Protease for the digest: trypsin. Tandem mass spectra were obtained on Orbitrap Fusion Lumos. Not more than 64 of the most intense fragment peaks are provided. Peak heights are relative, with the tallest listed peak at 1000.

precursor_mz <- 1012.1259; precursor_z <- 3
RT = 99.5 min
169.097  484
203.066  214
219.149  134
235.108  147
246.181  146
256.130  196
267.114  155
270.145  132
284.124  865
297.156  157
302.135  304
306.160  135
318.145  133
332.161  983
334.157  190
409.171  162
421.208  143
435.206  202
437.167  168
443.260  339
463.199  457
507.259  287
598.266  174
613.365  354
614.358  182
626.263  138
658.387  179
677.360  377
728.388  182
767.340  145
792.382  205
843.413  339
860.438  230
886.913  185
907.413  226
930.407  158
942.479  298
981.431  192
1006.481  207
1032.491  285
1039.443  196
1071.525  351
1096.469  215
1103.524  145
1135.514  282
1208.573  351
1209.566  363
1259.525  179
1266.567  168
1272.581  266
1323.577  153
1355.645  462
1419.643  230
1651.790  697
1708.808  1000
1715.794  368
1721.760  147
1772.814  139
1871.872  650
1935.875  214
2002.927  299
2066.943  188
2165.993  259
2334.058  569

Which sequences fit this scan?
N[Deamidated]SVFSTPAYMYGPAQFHEVDDGIGGM[Oxidation]VK
Estimated confidence: fairly confident

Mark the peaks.
* 246.181 = y2
* 507.259 = y5
* 677.360 = y7
* 792.382 = y8
* 907.413 = y9
* 1006.481 = y10
* 1135.514 = y11
* 1272.581 = y12
* 1419.643 = y13
* 1715.794 = y16
* 1772.814 = y17
* 886.913 = y17²⁺
* 1935.875 = y18
* 2066.943 = y19
* 203.066 = b2
* 302.135 = b3
* 443.260 = y5-CH4SO
* 613.365 = y7-CH4SO
* 728.388 = y8-CH4SO
* 843.413 = y9-CH4SO
* 942.479 = y10-CH4SO
* 1071.525 = y11-CH4SO
* 1355.645 = y13-CH4SO
* 1651.790 = y16-CH4SO
* 1708.808 = y17-CH4SO
* 1871.872 = y18-CH4SO
* 2002.927 = y19-CH4SO
* 2165.993 = y20-CH4SO
* 2334.058 = y22-CH4SO
* 284.124 = b3-H2O
* 270.145 = internal TPA
* 297.156 = internal PAQ
* 318.145 = internal YGP
* 332.161 = internal PAY
* 421.208 = internal SVFS
* 463.199 = internal PAYM
* 626.263 = internal PAYMY